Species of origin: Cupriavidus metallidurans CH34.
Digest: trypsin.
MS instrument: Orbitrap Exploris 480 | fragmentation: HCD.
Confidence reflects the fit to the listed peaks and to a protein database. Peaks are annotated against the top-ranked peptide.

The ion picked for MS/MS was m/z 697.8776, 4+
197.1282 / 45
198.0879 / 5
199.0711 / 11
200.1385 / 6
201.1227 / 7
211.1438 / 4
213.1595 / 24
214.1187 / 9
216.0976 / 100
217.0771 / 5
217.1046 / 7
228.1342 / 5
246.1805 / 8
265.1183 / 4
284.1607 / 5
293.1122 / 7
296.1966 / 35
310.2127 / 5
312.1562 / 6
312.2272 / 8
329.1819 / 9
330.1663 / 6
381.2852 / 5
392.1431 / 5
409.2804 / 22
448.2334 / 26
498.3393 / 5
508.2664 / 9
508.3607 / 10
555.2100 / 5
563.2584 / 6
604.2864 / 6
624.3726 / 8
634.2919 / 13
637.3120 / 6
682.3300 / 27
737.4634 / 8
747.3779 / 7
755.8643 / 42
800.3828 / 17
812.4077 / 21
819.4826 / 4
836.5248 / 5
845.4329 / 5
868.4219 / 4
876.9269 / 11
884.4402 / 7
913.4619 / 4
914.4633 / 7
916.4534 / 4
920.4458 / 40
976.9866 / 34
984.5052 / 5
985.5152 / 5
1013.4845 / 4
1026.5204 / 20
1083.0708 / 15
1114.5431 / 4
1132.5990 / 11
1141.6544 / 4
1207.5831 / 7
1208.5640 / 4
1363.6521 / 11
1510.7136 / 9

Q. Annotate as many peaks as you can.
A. 197.1282 internal-PV | 198.0879 b2-H2O | 199.0711 b2-NH3 | 200.1385 internal-NL-CO | 201.1227 internal-IS | 211.1438 internal-LP | 213.1595 internal-VL | 216.0976 b2 | 228.1342 internal-NL | 296.1966 internal-PVV | 310.2127 internal-LPV | 312.1562 b3-NH3 | 312.2272 internal-VVL | 329.1819 b3 | 330.1663 internal-ISE | 409.2804 internal-LPVV | 448.2334 y3 | 563.2584 y4 | 604.2864 y9++ | 624.3726 b6 | 634.2919 y5 | 682.3300 y11++ | 747.3779 y6 | 755.8643 y12++ | 812.4077 y13++ | 836.5248 b8 | 868.4219 y14-NH3++ | 876.9269 y14++ | 884.4402 y7 | 920.4458 y15++ | 976.9866 y16++ | 1013.4845 y8 | 1026.5204 y17++ | 1083.0708 y18++ | 1132.5990 y19++ | 1363.6521 y11 | 1510.7136 y12

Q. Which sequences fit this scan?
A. TNLPVVLVISEIFGVH[Carbamidomethyl]EHIADIC[Carbamidomethyl]R
Match probability: 90%

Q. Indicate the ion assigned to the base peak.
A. m/z 216.0976 is b2: the first 2 residues (TN), charge 1+.

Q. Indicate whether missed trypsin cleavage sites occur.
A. No missed cleavages.